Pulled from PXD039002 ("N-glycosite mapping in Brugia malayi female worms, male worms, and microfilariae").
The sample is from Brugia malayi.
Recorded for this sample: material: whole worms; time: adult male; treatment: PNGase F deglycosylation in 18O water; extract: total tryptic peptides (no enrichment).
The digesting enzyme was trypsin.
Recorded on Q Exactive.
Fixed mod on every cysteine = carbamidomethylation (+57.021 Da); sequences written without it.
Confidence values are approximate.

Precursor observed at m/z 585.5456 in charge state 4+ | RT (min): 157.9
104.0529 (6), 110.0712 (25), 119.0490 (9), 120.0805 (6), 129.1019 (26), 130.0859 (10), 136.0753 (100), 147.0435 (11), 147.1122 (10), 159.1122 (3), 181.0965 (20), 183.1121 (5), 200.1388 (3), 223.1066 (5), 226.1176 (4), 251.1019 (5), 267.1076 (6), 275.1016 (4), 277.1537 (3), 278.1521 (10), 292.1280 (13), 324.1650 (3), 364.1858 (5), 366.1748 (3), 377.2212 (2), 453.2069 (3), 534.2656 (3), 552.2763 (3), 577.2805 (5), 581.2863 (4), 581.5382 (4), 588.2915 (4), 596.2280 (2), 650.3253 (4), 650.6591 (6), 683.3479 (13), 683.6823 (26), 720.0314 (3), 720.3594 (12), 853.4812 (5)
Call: YQVSVHEVDDADKSYLLVMK - 0.90
Chemical formula: C104H163N25O34S
Taxon: Brugia malayi
Observed mass: 2338.153 Da
Order not shown by the fragments: Y1-Q2, S4-V5, H6-K13, S14-L17
Fragment ions: 147.1122 is y1 +K, 278.1521 is y2 +M, 377.2212 is y3 +V, 853.4812 is y7, 588.2915 is y15(3+), 650.3253 is y17(3+) +SV, 683.3479 is y18(3+) +V, 292.1280 is b2 +YQ, 129.1019 is y1-H2O, 130.0859 is y1-NH3, 275.1016 is b2-NH3, 581.2863 is p-NH3(4+), 223.1066 is internal-SY-CO, 251.1019 is internal-SY, 267.1076 is internal-HE, 277.1537 is internal-YL, 324.1650 is internal-SVH, 364.1858 is internal-SYL, 366.1748 is internal-VHE, 453.2069 is internal-SVHE, 104.0529 is immonium M, 110.0712 is immonium H, 136.0753 is immonium Y, 581.5382 is p-NH3(4+)+i, 650.6591 is y17(3+)+i, 683.6823 is y18(3+)+i